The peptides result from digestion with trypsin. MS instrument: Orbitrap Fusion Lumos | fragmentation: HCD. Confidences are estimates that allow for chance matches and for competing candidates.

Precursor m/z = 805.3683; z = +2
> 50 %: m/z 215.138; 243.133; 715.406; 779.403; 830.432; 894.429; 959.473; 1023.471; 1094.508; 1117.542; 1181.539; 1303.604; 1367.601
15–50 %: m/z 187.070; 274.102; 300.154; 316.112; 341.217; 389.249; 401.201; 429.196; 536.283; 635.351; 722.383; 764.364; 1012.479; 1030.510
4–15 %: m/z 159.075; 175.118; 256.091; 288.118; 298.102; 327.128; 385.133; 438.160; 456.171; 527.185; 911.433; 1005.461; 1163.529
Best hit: LEGESAEDGSVM[Oxidation]TLR (confident, 99%)
Modified residues: oxidation on M12; Mass error: -5.0 ppm; Share of listed intensity explained: 91%; Bonds covered: 12 of 14; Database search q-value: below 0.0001; Observed mass: 1608.722 Da; Stretches of unproven order: L1-E2, T13-L14
Peak labels: y1+ +R at 175.118; y3+ +TL at 389.249; y4+ +M[Oxidation] at 536.283; y5+ +V at 635.351; y6+ +S at 722.383; y7+ +G at 779.403; y8+ +D at 894.429; y9+ +E at 1023.471; y10+ +A at 1094.508; y11+ +S at 1181.539; y13+ +GE at 1367.601; b2+ +LE at 243.133; b3+ +G at 300.154; b4+ +E at 429.196; y7-CH4SO+ at 715.406; y8-CH4SO+ at 830.432; y9-CH4SO+ at 959.473; y9-H2O+ at 1005.461; y10-CH4SO+ at 1030.510; y11-CH4SO+ at 1117.542; y11-H2O+ at 1163.529; y13-CH4SO+ at 1303.604; a2+ at 215.138; a4+ at 401.201; internal-SA at 159.075; internal-EG at 187.070; internal-GES-H2O at 256.091; internal-GES at 274.102; internal-ESA at 288.118; internal-EGE-H2O at 298.102; internal-EGE at 316.112